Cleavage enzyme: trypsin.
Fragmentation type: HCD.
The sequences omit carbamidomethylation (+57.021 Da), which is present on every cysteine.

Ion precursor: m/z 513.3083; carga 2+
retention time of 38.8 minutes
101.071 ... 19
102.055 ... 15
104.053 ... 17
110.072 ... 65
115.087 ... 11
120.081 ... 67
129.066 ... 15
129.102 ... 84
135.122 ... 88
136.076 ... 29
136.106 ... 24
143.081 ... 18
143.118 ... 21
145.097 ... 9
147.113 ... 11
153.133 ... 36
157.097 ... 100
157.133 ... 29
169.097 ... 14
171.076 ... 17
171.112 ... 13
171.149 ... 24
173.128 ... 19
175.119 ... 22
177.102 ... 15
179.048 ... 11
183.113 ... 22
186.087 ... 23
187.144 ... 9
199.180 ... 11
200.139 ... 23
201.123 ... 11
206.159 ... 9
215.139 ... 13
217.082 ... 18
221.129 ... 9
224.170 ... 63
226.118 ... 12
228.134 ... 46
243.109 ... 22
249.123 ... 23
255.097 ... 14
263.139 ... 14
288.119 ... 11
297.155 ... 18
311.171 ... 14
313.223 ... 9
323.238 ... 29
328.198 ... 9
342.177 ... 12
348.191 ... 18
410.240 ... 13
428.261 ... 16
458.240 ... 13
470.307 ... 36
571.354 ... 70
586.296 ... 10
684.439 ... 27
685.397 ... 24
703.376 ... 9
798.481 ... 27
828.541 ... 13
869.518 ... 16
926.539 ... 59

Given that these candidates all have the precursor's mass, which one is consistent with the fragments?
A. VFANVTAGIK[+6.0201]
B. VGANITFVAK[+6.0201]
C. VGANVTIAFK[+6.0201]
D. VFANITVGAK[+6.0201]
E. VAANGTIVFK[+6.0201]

B fits best.

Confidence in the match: very high
Peak annotations:
101.071	GA-CO internal
120.081	F immonium
129.066	GA internal
129.102	a2
135.122	y1-H2O
136.106	y1-NH3
143.118	VA-CO internal
153.133	y1
157.097	b2
171.112	VA internal
186.087	AN internal
187.144	IT-CO internal
200.139	a3
206.159	y2-H2O
215.139	IT internal
221.129	TF-CO internal
224.170	y2
228.134	b3
243.109	GAN internal
249.123	TF internal
323.238	y3
342.177	b4
348.191	TFV internal
470.307	y4
571.354	y5
684.439	y6
703.376	b7
798.481	y7
869.518	y8
926.539	y9